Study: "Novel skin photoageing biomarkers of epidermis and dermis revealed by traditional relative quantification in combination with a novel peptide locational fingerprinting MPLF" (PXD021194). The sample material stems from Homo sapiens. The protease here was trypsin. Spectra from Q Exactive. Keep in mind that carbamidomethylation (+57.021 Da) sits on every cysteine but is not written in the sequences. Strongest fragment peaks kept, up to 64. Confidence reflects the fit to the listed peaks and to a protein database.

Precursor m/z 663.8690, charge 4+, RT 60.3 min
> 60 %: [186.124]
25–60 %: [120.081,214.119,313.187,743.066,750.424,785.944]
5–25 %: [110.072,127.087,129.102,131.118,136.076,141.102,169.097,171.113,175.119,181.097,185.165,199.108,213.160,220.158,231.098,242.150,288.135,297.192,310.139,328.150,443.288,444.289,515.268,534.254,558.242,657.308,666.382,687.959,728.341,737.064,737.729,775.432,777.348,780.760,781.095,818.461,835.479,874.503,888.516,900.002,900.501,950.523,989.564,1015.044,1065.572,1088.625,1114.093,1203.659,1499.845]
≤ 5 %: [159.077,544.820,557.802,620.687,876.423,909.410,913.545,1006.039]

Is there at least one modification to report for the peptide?
No, none.

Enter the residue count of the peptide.
Length: 24 residues.

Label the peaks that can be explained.
175.119 -> y1 +R | 534.254 -> y4 +ETE | 775.432 -> y6 +LK | 888.516 -> y7 +L | 989.564 -> y8 +T | 1088.625 -> y9 +V | 544.820 -> y9++ | 1203.659 -> y10 +D | 666.382 -> y11++ +K | 1499.845 -> y13 +PA | 750.424 -> y13++ | 785.944 -> y14++ +A | 835.479 -> y15++ +V | 900.002 -> y16++ +E | 950.523 -> y17++ +T | 1015.044 -> y18++ +E | 1065.572 -> y19++ +T | 1114.093 -> y20++ +P | 743.066 -> y20+++ | 780.760 -> y21+++ +L | 214.119 -> b2 +NV | 313.187 -> b3 +V | 1006.039 -> y18-H2O++ | 186.124 -> a2 | 141.102 -> AP-CO internal | 169.097 -> AP internal | 171.113 -> VA internal | 181.097 -> PT-H2O internal | 185.165 -> VL-CO internal | 199.108 -> PT internal | 213.160 -> VL internal | 231.098 -> TE internal | 297.192 -> PAK internal | 310.139 -> PTE-H2O internal | 328.150 -> PTE internal | 558.242 -> PTETE internal | 657.308 -> PTETEV internal | 781.095 -> y21+++ isotope | 900.501 -> y16++ isotope

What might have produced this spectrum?
NVVLPTETEVAPAKDVTLLKETER
Match probability: 0.99

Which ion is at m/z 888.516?
You are looking at y7 at m/z 888.516, which corresponds to the last 7 residues (LLKETER), charge 1+.